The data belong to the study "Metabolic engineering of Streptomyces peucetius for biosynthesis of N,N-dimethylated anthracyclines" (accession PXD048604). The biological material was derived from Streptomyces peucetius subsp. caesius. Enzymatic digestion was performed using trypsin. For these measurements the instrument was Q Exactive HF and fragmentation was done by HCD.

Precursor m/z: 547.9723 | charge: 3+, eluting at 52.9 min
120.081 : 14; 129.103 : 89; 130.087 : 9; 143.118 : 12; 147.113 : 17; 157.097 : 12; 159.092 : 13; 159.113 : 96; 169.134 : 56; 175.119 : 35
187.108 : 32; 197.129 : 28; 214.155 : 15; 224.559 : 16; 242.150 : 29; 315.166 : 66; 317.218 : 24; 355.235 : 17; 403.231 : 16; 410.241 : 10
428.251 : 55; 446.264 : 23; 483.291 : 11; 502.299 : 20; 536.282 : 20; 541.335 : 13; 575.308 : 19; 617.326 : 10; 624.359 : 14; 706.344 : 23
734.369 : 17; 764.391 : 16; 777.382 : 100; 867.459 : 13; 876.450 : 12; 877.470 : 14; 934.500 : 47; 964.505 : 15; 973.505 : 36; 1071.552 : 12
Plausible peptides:
1) SVQLIQPVAMEEGLK (0.90)
Modifications: none | Chemical formula: C72H124N18O23S | Precursor error: +8.7 ppm | Taxon: Streptomyces peucetius | Cleavage: one end was not made by the enzyme
Marked peaks:
y1-18	129.10
y1-17	130.09
y1	147.11
y3(2+)	159.11
int PV-28	169.13
b2	187.11
int PV	197.13
int QL-28	214.16
int QL	242.15
b3	315.17
y3	317.22
int QLI	355.24
b4-18	410.24
b4	428.25
y4	446.26
int QLIQ	483.29
b5	541.34
y5	575.31
y6	706.34
y7	777.38
y8	876.45
y9	973.51